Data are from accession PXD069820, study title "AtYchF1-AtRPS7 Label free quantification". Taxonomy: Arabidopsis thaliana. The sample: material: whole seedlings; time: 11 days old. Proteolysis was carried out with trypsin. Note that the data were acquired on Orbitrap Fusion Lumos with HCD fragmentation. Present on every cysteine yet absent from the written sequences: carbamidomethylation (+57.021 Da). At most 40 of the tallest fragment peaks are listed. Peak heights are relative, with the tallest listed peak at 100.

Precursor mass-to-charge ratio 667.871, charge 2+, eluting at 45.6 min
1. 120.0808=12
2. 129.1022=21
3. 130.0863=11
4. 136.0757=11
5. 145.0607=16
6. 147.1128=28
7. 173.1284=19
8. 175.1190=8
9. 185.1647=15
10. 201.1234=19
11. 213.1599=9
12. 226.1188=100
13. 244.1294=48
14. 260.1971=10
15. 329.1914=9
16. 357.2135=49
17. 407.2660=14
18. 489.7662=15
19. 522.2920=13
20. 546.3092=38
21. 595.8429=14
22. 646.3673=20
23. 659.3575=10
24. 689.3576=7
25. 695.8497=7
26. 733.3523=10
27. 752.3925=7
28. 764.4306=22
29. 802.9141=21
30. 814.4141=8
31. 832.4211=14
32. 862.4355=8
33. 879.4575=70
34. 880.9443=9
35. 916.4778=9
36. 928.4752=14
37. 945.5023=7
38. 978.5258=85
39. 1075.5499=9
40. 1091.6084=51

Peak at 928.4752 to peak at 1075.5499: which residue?
Here the gap is 147.0747, a match for phenylalanine (F) with its residue mass of 147.0684.

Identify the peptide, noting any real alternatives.
(carb)-TVLVDNKDFLK
How sure: 0.85

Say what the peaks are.
* 120.0808 = imm(F)
* 129.1022 = y1-18
* 130.0863 = y1-17
* 145.0607 = b1
* 147.1128 = y1
* 185.1647 = internal VL-28
* 213.1599 = internal VL
* 226.1188 = b2-18
* 244.1294 = b2
* 260.1971 = y2
* 357.2135 = b3
* 407.2660 = y3
* 489.7662 = y8^2
* 522.2920 = y4
* 546.3092 = y9^2
* 595.8429 = y10^2
* 659.3575 = prec-17^2
* 764.4306 = y6
* 862.4355 = y7-17
* 879.4575 = y7
* 928.4752 = b8
* 978.5258 = y8
* 1075.5499 = b9
* 1091.6084 = y9

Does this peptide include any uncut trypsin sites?
The count is 1, after K7.